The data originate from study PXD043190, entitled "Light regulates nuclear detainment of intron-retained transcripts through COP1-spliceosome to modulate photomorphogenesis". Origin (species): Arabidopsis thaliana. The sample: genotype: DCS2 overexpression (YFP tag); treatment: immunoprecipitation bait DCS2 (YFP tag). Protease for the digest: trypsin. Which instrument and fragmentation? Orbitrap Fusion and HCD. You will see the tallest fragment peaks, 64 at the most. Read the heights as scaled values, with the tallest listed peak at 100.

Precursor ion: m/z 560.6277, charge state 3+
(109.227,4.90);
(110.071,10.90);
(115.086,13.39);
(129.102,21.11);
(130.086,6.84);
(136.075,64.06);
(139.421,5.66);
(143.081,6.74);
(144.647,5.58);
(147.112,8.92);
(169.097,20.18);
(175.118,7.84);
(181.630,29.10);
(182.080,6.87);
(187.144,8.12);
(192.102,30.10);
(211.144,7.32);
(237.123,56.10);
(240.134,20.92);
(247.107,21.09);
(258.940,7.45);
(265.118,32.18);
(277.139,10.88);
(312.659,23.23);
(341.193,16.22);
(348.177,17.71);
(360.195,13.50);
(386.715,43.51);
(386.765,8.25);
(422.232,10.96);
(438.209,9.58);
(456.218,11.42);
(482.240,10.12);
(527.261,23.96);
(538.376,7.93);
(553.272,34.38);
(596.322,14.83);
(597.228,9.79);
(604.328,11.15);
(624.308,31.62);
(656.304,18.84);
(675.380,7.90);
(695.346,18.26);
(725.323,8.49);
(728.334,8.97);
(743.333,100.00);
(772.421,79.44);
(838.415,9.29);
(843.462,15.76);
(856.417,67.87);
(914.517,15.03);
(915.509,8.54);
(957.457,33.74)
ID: AAAPAAGGGAAAAPAAEEKK (prob. 0.90)
Molecular formula: C71H118N22O25
Error: -1.5 ppm
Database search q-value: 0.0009
Peptide ends: one end was not made by the enzyme
Fragment matches:
115.086,a2
129.102,y1-H2O
130.086,y1-NH3
143.081,b2
147.112,y1
240.134,int AAP
386.715,y7++
422.232,y8++
604.328,y5
624.308,b9
695.346,b10
772.421,y7
843.462,y8